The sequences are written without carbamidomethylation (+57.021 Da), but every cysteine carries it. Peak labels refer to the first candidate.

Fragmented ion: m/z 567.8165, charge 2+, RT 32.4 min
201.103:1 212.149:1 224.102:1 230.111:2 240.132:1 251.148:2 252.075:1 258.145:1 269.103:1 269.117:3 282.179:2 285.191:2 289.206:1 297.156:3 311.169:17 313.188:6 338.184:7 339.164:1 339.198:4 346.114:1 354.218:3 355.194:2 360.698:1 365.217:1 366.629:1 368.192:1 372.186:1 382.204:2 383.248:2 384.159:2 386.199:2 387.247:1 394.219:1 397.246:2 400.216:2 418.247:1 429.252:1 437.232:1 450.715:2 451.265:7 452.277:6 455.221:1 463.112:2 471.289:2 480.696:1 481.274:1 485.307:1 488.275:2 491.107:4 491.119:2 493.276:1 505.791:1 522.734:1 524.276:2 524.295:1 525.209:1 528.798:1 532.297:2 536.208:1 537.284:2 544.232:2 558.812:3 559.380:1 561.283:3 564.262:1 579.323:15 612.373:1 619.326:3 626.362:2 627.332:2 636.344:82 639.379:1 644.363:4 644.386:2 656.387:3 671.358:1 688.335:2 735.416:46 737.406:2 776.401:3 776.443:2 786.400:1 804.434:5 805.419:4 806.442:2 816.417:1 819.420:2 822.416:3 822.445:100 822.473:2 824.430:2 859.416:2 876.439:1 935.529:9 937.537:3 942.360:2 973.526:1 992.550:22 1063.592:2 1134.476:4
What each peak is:
- 240.132: internal GLS-H2O
- 258.145: internal GLS
- 285.191: a4
- 313.188: b4
- 338.184: y2
- 372.186: internal SVGQ
- 382.204: b5-H2O
- 400.216: b5
- 451.265: y3
- 481.274: b6-H2O
- 532.297: y10²⁺
- 558.812: p-H2O²⁺
- 579.323: y4
- 636.344: y5
- 735.416: y6
- 804.434: y7-H2O
- 805.419: y7-NH3
- 822.445: y7
- 935.529: y8
- 992.550: y9
- 1063.592: y10
Peptide: AAGLSVGQIYR (99%)
Molecular formula: C50H83N15O15; Calculated mass: 1133.6193 Da; From protein: Transcriptional regulator TipR (tipR, A0A0H3C6G9); Protein's organism: Caulobacter vibrioides

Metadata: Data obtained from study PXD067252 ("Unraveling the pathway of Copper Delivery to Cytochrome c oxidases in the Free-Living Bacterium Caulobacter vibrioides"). Origin (species): Caulobacter vibrioides NA1000. Recorded for this sample: strain: NA1000; material: whole cells. The peptides come from proteins digested with trypsin. Note that the instrument was timsTOF Pro.